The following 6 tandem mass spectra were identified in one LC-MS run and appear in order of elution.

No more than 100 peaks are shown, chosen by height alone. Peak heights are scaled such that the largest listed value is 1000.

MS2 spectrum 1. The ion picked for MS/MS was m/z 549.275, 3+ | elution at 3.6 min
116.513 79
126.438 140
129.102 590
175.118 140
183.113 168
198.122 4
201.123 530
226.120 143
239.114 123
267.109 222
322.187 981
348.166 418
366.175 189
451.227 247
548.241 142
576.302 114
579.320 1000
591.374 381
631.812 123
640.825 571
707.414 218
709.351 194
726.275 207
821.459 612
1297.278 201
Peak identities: y1 +R (175.118); y2 +F (322.187); y3 +E (451.227); y3 2+ (226.120); y4 +K (579.320); y5 +K (707.414); y6 +N (821.459); y9 2+ +AC[Carbamidomethyl]V (576.302); y10 2+ +E (640.825); y11 2+ +H (709.351); b3 +EVH (366.175); b6 +EAC[Carbamidomethyl] (726.275); y10-H2O 2+ (631.812); b3-H2O (348.166); a2 (201.123); HE-CO internal (239.114); HE internal (267.109)
Top candidate: EVHEAC[Carbamidomethyl]VNKKEFR
Estimated probability: 99%
Molecular formula: C70H112N22O22S; Species: Sordaria macrospora; Order not fixed by the main ion series: E1-V2, A5-C6

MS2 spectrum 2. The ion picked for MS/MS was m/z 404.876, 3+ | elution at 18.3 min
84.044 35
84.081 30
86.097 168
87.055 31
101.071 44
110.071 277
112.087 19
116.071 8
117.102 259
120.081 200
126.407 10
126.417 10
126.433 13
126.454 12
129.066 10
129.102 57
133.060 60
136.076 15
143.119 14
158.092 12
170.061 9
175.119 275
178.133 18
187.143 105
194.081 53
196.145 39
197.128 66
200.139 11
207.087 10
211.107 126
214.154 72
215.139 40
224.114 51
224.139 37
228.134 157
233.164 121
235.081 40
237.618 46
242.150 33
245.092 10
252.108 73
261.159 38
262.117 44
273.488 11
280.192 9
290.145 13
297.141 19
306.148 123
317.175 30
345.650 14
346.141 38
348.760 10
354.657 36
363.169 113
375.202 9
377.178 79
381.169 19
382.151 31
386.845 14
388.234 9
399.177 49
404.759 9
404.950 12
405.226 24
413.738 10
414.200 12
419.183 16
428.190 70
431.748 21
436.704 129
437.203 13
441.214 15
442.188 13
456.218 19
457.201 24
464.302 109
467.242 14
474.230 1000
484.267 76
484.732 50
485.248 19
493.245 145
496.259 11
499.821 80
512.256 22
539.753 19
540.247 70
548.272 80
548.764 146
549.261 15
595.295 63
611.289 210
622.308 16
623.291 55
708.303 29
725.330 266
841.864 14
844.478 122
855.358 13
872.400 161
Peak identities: y1 +R (175.119); y2 +D (290.145); y3 +S (377.178); y4 +P (474.230); y4 2+ (237.618); y5 +H (611.289); y5 2+ (306.148); y6 +N (725.330); y6 2+ (363.169); y7 +F (872.400); y7 2+ (436.704); y8 2+ +L (493.245); b2 +VQ (228.134); y1-NH3 (158.092); y4-H2O (456.218); y4-NH3 (457.201); y5-H2O 2+ (297.141); y6-NH3 (708.303); y6-NH3 2+ (354.657); y7-NH3 2+ (428.190); y8-NH3 2+ (484.732); y9-H2O 2+ (548.272); y9-NH3 2+ (548.764); b2-NH3 (211.107); a2 (200.139); QL-CO internal (214.154); NH-CO internal (224.114); LF-CO internal (233.164); QL internal (242.150); NH internal (252.108); LF internal (261.159); FN internal (262.117); LFN internal (375.202); FNH internal (399.177); immonium Q-NH3 (84.044); immonium L/I (86.097); immonium N (87.055); immonium Q (101.071); immonium H (110.071); immonium R-NH3 (112.087); immonium F (120.081); y7 2+ 13C (437.203); y9-NH3 2+ 13C (549.261)
Top candidate: VQLFNHPSDR
Estimated probability: 99%
Molecular formula: C53H81N17O16; Species: Sordaria macrospora; Order not fixed by the main ion series: V1-Q2

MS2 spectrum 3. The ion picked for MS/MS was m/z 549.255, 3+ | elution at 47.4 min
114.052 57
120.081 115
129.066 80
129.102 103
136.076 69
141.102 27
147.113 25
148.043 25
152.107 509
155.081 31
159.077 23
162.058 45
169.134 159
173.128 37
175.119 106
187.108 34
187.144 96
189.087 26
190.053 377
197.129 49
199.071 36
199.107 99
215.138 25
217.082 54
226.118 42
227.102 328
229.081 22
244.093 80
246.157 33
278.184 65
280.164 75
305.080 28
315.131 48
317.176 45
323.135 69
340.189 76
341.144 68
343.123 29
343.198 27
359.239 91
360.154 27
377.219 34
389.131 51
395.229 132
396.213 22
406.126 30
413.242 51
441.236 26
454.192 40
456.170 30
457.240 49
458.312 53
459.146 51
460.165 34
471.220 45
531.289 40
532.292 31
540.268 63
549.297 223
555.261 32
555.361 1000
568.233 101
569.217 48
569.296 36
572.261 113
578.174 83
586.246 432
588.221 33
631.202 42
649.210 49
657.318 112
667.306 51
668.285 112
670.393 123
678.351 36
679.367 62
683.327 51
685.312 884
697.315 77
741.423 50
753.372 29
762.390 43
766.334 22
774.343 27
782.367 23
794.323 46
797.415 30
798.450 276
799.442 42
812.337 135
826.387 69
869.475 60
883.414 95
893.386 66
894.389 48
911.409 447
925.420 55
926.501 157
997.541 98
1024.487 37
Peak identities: y1 +R (175.119); y2 +A (246.157); y3 +I (359.239); y4 +V (458.312); y5 +P (555.361); y5 2+ (278.184); y6 +D (670.393); y7 +A (741.423); y8 +G (798.450); y9 +A (869.475); y10 +G (926.501); y11 +A (997.541); b1 +[Acetyl]-M[Oxidation] (190.053); b2 +D (305.080); b3 +T (406.126); b5 +DG (578.174); b6 +A (649.210); b6-H2O (631.202); a1 (162.058); DGA internal (244.093); DGAA internal (315.131); GADP internal (341.144); DTDG internal (389.131)
Top candidate: [Acetyl]-M[Oxidation]DTDGAAGAGADPVIAR
Estimated probability: 99%
Molecular formula: C66H108N20O27S; Species: Sordaria macrospora; Order not fixed by the main ion series: D4-G5

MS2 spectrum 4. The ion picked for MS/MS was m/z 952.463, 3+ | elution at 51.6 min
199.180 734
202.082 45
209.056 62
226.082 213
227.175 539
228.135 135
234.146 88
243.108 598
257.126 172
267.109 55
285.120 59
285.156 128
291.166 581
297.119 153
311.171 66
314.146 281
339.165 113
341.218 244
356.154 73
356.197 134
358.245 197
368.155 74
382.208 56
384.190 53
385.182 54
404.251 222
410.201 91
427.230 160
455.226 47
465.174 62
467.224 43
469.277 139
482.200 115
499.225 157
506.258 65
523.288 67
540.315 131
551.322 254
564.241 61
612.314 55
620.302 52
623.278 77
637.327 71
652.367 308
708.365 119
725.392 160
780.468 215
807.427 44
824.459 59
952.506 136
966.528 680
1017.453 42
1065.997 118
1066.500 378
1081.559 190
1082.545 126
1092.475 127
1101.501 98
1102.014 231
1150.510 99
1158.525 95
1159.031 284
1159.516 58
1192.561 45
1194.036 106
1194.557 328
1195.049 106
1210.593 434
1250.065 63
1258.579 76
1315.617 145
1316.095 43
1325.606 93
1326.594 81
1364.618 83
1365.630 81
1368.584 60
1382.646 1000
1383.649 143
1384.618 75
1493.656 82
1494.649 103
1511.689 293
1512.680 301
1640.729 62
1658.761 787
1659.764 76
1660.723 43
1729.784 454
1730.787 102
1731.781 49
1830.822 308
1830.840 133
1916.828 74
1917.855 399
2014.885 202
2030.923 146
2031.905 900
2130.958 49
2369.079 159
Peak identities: y2 +SK (234.146); y3 +G (291.166); y4 +I (404.251); y5 +F (551.322); y6 +T (652.367); y7 +K (780.468); y9 +GE (966.528); y10 +D (1081.559); y11 +E (1210.593); y12 +D (1325.606); y13 +G (1382.646); y14 +E (1511.689); y15 +F (1658.761); y16 +A (1729.784); y17 +T (1830.840); y18 +S (1917.855); y19 +N (2031.905); y20 +V (2130.958); y20 2+ (1065.997); y21 2+ +A (1101.501); y22 2+ +N (1158.525); y23 2+ +A (1194.036); b2 +IL (227.175); b3 +N (341.218); b4 +Q (469.277); b5 +A (540.315); b7 +NA (725.392); b8 +V (824.459); y11-H2O (1192.561); y13-H2O (1364.618); y14-H2O (1493.656); y14-NH3 (1494.649); y15-H2O (1640.729); y19-NH3 (2014.885); y23-H2O (2369.079); b5-NH3 (523.288); b6-NH3 (637.327); b7-NH3 (708.365); b8-NH3 (807.427); a2 (199.180); NS internal (202.082); LN internal (228.135); NQ internal (243.108); ANA internal (257.126); NAV internal (285.156); NQA internal (314.146); QANA internal (385.182); LNQA internal (427.230); EKTF internal (506.258); y13-H2O 13C (1365.630); y13 13C (1383.649); y14 13C (1512.680); y15 13C (1659.764); y16 13C (1730.787); y16 13C2 (1731.781)
Top candidate: ILNQANAVNSTAFEGDEDGEKTFIGSK
Estimated probability: 99%
Molecular formula: C122H191N33O46; Species: Sordaria macrospora; Order not fixed by the main ion series: G19-E20, S26-K27

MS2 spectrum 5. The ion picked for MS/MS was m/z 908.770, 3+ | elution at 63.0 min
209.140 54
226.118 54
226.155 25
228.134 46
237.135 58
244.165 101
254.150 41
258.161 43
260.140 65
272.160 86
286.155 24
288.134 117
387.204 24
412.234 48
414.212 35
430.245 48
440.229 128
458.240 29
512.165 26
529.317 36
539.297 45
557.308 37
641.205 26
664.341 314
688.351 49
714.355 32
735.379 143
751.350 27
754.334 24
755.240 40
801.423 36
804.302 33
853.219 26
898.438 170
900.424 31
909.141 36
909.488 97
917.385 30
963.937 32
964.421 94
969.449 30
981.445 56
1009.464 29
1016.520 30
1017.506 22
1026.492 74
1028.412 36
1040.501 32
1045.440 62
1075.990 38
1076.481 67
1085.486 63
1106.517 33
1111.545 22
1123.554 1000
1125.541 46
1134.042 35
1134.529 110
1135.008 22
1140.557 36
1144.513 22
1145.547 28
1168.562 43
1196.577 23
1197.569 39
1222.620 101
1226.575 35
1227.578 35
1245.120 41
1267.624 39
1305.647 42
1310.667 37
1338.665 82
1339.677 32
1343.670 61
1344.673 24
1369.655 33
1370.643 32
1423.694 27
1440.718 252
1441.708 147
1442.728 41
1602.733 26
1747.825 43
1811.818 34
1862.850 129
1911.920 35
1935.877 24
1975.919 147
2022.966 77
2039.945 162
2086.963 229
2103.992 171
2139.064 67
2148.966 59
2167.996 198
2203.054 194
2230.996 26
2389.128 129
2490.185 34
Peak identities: y6 (664.341); y7 +A (735.379); y8 +Y (898.438); y9 +Q (1026.492); y10 +P (1123.554); y11 +V (1222.620); y12 +M[Oxidation] (1369.655); y16 (1811.818); y17 2+ +D (963.937); y18 +I (2039.945); y19 +Q (2167.996); y20 2+ +V (1134.042); b3 +GLT (272.160); b4 +W (458.240); b5 +V (557.308); y9-NH3 (1009.464); y10-NH3 (1106.517); y16-CH4SO (1747.825); y17-CH4SO (1862.850); y19-CH4SO (2103.992); y19-NH3 2+ (1075.990); y20-CH4SO (2203.054); y21-CH4SO (2389.128); y22-CH4SO (2490.185); b3-H2O (254.150); b4-H2O (440.229); b5-H2O (539.297); a3 (244.165); a4 (430.245); a5 (529.317); PQ internal (226.118); VQ internal (228.134); WV-CO internal (258.161); TW-CO internal (260.140); WV internal (286.155); TW internal (288.134); TWV internal (387.204); WVQ internal (414.212)
Top candidate: GLTWVQIDM[Oxidation]TGHM[Oxidation]VPQYAPSAAYR
Estimated probability: 99%
Molecular formula: C121H182N32O36S2; Species: Sordaria macrospora; Order not fixed by the main ion series: G1-T3, M9-H12, P19-R24

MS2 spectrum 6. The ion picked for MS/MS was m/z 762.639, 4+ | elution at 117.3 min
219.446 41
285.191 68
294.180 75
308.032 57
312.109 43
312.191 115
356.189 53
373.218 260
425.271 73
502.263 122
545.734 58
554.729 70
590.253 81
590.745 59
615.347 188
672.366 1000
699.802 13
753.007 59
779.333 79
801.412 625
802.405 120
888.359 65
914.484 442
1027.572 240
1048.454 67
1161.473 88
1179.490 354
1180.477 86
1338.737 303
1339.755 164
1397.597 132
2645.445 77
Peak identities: y3 +PTR (373.218); y4 +E (502.263); y5 +I (615.347); y6 +G (672.366); y7 +E (801.412); y8 +I (914.484); y9 +L (1027.572); y12 +PTI (1338.737); b10 2+ (554.729); b11 +A (1179.490); b11 2+ (590.253); b13 +FA (1397.597); y3-NH3 (356.189); b8-H2O (888.359); b10-H2O 2+ (545.734); b11-H2O (1161.473); IPT-H2O internal (294.180); IPT internal (312.191); IPTI internal (425.271)
Top candidate: EAEADKDFMAAFAAAGIPTILIEGIEPTR
Estimated probability: 90%
Molecular formula: C136H215N33O44S; Species: Sordaria macrospora; Order not fixed by the main ion series: E1-A10, F12-A13, A14-I17, P18-I20, P27-R29

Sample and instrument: Sampled organism(s): Sordaria macrospora. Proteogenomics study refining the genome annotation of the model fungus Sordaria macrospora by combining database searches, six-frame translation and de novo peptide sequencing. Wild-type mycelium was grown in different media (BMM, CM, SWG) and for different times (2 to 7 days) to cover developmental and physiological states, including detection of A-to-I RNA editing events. Experimental condition: strain: R19027 (wild type); genotype: wild type; genome: PRJNA391581; material: mycelium; time: 7 days; medium: BMM liquid medium; method: trypsin digestion, pH 8. Proteins were cut into peptides with trypsin.